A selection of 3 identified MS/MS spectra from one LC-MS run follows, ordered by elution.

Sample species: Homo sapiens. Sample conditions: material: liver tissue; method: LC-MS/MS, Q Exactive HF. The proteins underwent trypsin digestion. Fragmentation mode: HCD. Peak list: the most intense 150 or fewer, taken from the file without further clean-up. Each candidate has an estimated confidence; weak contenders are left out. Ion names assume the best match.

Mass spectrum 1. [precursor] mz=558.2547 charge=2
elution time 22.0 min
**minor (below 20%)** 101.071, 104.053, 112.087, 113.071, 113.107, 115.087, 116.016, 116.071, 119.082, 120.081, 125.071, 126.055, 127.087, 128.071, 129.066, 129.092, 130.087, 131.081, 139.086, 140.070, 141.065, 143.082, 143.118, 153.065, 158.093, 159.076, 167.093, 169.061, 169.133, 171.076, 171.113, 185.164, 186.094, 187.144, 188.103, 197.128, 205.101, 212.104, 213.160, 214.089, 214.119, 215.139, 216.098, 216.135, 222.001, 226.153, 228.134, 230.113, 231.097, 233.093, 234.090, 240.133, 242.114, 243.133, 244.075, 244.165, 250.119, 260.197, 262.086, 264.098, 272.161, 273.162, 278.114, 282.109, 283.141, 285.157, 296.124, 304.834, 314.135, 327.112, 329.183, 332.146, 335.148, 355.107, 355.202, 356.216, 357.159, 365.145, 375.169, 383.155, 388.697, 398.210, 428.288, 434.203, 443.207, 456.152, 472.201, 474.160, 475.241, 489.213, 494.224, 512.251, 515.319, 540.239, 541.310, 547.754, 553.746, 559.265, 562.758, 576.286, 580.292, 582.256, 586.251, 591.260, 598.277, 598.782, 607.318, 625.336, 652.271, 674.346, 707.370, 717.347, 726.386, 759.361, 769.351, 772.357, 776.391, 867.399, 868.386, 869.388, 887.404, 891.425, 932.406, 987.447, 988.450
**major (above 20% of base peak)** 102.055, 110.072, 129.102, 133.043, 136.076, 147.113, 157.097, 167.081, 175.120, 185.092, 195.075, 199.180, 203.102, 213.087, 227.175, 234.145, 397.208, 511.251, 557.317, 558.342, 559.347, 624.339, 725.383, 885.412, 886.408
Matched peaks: 147.113 (y1 +K); 234.145 (y2 +S); 397.208 (y3 +Y); 511.251 (y4 +N); 624.339 (y5 +I); 725.383 (y6 +T); 885.412 (y7 +C[Carbamidomethyl]); 443.207 (y7^2); 231.097 (b2 +[Acetyl]-ST); 129.102 (y1-18); 130.087 (y1-17); 216.135 (y2-18); 494.224 (y4-17); 707.370 (y6-18); 867.399 (y7-18); 868.386 (y7-17); 434.203 (y7-18^2); 213.087 (b2-18); 474.160 (b4-18); 102.055 (a1); 203.102 (a2); 329.183 (int. TIN); 357.159 (int. C[Carbamidomethyl]TI-18); 365.145 (int. NYS); 375.169 (int. C[Carbamidomethyl]TI); 489.213 (int. C[Carbamidomethyl]TIN); 133.043 (imm(C(cam))); 136.076 (imm(Y)); 214.089 (b2-18+i); 398.210 (y3+i); 512.251 (y4+i); 726.386 (y6+i); 869.388 (y7-17+i); 886.408 (y7+i); 887.404 (y7+2i)
Peptide call: [Acetyl]-STC[Carbamidomethyl]TINYSK
How sure: 99%
Lower-ranked matches: none found
Modifications: acetylation on the N-terminus and carbamidomethylation on C3; Chemical formula: C46H74N12O18S; Bond coverage: 7 of 8; Residues the ladder does not order: S1-T2

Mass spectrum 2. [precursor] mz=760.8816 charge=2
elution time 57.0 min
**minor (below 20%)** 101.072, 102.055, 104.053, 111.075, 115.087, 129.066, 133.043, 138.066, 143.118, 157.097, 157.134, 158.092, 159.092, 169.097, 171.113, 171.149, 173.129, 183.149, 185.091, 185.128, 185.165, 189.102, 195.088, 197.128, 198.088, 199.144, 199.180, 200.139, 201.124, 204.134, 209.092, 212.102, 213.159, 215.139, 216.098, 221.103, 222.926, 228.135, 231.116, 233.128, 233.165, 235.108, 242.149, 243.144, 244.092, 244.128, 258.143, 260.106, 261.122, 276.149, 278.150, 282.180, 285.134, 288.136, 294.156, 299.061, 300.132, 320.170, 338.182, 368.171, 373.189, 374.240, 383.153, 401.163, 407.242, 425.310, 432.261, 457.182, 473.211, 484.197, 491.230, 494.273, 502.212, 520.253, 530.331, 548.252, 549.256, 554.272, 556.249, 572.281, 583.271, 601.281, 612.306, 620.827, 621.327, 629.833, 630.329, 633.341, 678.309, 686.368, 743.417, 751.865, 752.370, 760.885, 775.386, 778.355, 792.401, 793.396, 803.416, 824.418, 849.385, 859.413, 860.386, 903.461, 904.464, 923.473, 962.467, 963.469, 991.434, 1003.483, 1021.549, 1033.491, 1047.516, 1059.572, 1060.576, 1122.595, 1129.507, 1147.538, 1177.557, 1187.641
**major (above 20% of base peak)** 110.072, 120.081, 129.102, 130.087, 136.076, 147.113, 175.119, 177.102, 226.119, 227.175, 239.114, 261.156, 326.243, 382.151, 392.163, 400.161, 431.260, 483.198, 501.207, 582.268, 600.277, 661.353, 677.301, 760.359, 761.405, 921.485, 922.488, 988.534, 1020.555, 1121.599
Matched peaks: 147.113 (y1 +K); 261.156 (y2 +N); 374.240 (y3 +I); 431.260 (y4 +G); 530.331 (y5 +V); 921.485 (y8 +PYM); 1020.555 (y9 +V); 1121.599 (y10 +T); 629.833 (y11^2 +H); 400.161 (b3 +N[Deamidated]FH); 501.207 (b4 +T); 600.277 (b5 +V); 860.386 (b7 +PY); 991.434 (b8 +M); 129.102 (y1-18); 130.087 (y1-17); 243.144 (y2-18); 244.128 (y2-17); 620.827 (y11-18^2); 382.151 (b3-18); 483.198 (b4-18); 582.268 (b5-18); 1129.507 (b10-18); 235.108 (a2); 473.211 (a4); 572.281 (a5); 760.885 (prec^2); 143.118 (int. GI-28); 157.097 (int. VG); 171.113 (int. GI); 173.129 (int. TV-28); 197.128 (int. VP); 200.139 (int. IN-28); 201.124 (int. TV); 221.103 (int. HT-18); 228.135 (int. IN); 231.116 (int. MV); 233.128 (int. PY-28); 239.114 (int. HT); 261.122 (int. PY); 285.134 (int. FH); 288.136 (int. MVG); 320.170 (int. HTV-18); 338.182 (int. HTV); 392.163 (int. PYM); 491.230 (int. VPYM); 548.252 (int. PYMVG); 104.053 (imm(M)); 110.072 (imm(H)); 120.081 (imm(F)); 136.076 (imm(Y)); 111.075 (imm(H)+i); 383.153 (b3-18+i); 401.163 (b3+i); 432.261 (y4+i); 484.197 (b4-18+i); 502.212 (b4+i); 549.256 (int. PYMVG+i); 583.271 (b5-18+i); 601.281 (b5+i); 621.327 (y11-18^2+i); 922.488 (y8+i); 1122.595 (y10+i)
Peptide call: N[Deamidated]FHTVPYMVGINK
How sure: 99%
Lower-ranked matches: none found
Modifications: deamidation on N1; Chemical formula: C70H105N17O19S; Bond coverage: 10 of 12; Residues the ladder does not order: N1-F2, P6-Y7

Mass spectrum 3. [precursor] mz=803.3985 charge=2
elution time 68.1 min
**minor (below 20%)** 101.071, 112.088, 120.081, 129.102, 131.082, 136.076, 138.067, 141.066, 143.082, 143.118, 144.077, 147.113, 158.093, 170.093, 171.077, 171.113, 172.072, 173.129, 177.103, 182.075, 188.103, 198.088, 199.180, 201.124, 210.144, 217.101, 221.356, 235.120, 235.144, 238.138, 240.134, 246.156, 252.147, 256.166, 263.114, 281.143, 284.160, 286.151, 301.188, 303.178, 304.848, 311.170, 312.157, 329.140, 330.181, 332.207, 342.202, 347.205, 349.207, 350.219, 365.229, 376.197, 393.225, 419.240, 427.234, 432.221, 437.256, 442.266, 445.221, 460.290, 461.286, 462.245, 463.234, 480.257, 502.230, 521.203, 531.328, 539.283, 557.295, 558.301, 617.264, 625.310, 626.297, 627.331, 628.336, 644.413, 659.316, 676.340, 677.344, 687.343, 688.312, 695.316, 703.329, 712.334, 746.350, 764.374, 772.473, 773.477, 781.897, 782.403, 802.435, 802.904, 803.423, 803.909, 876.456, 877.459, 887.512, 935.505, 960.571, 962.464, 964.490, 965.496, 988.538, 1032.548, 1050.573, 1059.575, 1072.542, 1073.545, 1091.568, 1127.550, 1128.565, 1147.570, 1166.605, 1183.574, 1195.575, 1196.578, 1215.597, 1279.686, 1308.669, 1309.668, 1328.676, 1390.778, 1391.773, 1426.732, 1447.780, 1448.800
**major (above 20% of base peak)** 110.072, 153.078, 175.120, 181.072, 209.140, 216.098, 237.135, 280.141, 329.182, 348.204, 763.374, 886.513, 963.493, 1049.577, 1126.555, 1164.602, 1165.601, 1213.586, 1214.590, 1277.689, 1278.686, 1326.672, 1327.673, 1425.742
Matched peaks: 175.120 (y1 +R); 303.178 (y2 +Q); 432.221 (y3 +E); 676.340 (y5 +PF); 763.374 (y6 +S); 876.456 (y7 +L); 963.493 (y8 +S); 1126.555 (y9 +Y); 1213.586 (y10 +S); 1326.672 (y11 +I); 1425.742 (y12 +V); 181.072 (b1 +[Carbamyl]-H); 280.141 (b2 +V); 393.225 (b3 +I); 480.257 (b4 +S); 158.093 (y1-17); 286.151 (y2-17); 659.316 (y5-17); 746.350 (y6-17); 1195.575 (y10-18); 1308.669 (y11-18); 462.245 (b4-18); 625.310 (b5-18); 153.078 (a1); 252.147 (a2); 365.229 (a3); 173.129 (int. IS-28); 201.124 (int. IS); 502.230 (int. PFEQ); 101.071 (imm(Q)); 110.072 (imm(H)); 112.088 (imm(R-17)); 120.081 (imm(F)); 136.076 (imm(Y)); 182.075 (b1+i); 281.143 (b2+i); 677.344 (y5+i); 764.374 (y6+i); 877.459 (y7+i); 964.490 (y8+i); 965.496 (y8+2i); 1127.550 (y9+i); 1196.578 (y10-18+i); 1214.590 (y10+i); 1215.597 (y10+2i); 1309.668 (y11-18+i); 1327.673 (y11+i); 1328.676 (y11+2i)
Peptide call: [Carbamyl]-HVISYSLSPFEQR
How sure: 90%
Lower-ranked matches: none found
Modifications: carbamylation on the N-terminus; Chemical formula: C72H108N20O22; Bond coverage: 11 of 12; Residues the ladder does not order: P9-F10